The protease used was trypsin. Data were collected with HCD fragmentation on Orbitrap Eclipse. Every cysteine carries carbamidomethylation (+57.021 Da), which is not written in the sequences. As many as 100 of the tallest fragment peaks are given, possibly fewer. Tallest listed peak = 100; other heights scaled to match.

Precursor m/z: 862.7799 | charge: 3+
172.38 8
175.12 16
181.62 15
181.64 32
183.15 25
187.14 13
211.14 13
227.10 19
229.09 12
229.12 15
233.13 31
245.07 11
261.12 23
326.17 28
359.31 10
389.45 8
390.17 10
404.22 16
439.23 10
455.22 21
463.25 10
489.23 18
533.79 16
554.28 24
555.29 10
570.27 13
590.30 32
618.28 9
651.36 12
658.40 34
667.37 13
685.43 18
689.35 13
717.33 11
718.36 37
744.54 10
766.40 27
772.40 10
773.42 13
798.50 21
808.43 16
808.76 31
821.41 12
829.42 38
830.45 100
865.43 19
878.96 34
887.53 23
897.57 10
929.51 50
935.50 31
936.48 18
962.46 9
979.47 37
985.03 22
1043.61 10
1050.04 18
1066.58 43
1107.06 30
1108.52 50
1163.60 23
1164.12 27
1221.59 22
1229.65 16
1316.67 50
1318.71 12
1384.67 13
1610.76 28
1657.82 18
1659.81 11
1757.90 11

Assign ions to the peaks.
175.12: y1+ +R | 658.40: y5+ | 773.42: y6+ +D | 1066.58: y9+ +HVG | 533.79: y9++ | 1229.65: y10+ +Y | 1316.67: y11+ +S | 772.40: y13++ +NI | 935.50: y16++ +IVN | 985.03: y17++ +V | 1107.06: y19++ +DE | 1163.60: y20++ +L | 808.43: y21+++ +P | 261.12: b2+ +YP | 489.23: b4+ +LD | 618.28: b5+ +E | 830.45: b7+ +VI | 929.51: b8+ +V | 1657.82: b14+ | 829.42: b14++ | 878.96: b15++ +V | 233.13: a2+ | 183.15: internal-PL-CO | 211.14: internal-PL | 229.09: internal-NN | 229.12: internal-LD | 245.07: internal-DE | 326.17: internal-PLD | 455.22: internal-PLDE | 554.28: internal-PLDEV | 808.76: y21+++ iso1

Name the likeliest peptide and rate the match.
YPLDEVIVNNISYHVGDWALLR (confident)